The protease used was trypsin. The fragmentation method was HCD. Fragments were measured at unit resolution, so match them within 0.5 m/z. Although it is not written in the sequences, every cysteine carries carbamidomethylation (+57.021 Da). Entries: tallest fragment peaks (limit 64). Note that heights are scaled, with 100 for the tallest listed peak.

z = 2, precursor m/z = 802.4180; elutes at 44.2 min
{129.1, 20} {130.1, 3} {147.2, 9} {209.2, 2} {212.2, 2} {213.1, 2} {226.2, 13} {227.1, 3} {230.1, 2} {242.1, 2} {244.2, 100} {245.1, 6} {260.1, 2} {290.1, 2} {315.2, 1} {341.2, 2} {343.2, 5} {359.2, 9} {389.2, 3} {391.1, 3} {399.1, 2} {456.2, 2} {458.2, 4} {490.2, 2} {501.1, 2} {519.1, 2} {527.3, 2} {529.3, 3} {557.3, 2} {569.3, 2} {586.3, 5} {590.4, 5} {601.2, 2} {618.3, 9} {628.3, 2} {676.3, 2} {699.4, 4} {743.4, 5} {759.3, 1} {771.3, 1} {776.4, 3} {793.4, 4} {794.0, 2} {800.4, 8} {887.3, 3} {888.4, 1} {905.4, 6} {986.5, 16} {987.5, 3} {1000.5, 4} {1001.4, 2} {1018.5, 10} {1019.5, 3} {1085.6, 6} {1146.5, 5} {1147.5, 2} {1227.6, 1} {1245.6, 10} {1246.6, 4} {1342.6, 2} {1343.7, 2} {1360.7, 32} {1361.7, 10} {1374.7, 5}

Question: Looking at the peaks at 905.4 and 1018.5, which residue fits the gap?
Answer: That is a gap of 113.1, so it matches leucine or isoleucine (L/I) (residue mass 113.1).

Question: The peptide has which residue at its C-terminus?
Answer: K, lysine.

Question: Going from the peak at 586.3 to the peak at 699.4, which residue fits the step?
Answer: The residue mass of leucine or isoleucine (L/I) is 113.1, which matches the gap of 113.1.

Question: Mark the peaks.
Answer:
| m/z | ion |
|---|---|
| 147.2 | y1 +K |
| 244.2 | y2 +P |
| 458.2 | y4 +VD |
| 586.3 | y5 +Q |
| 699.4 | y6 +L |
| 800.4 | y7 +T |
| 986.5 | y8 +W |
| 1085.6 | y9 +V |
| 1374.7 | y11 +EC |
| 230.1 | b2 +KT |
| 519.1 | b4 +EC |
| 618.3 | b5 +V |
| 905.4 | b7 +WT |
| 1018.5 | b8 +L |
| 1146.5 | b9 +Q |
| 1360.7 | b11 +VD |
| 129.1 | y1-H2O |
| 226.2 | y2-H2O |
| 601.2 | b5-NH3 |
| 887.3 | b7-H2O |
| 1000.5 | b8-H2O |
| 1342.6 | b11-H2O |
| 1343.7 | b11-NH3 |
| 590.4 | a5 |
| 776.4 | a6 |
| 359.2 | y3 or b3 |
| 1245.6 | y10 or b10 |
| 793.4 | precursor-H2O^2 |
| 987.5 | y8+i |
| 1019.5 | b8+i |
| 1147.5 | b9+i |
| 1361.7 | b11+i |

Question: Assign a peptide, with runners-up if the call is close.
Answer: KTECVWTLQVDPK (confidence 90%)

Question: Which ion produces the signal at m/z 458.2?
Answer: m/z 458.2 = y4; the last 4 residues (VDPK), charge 1+.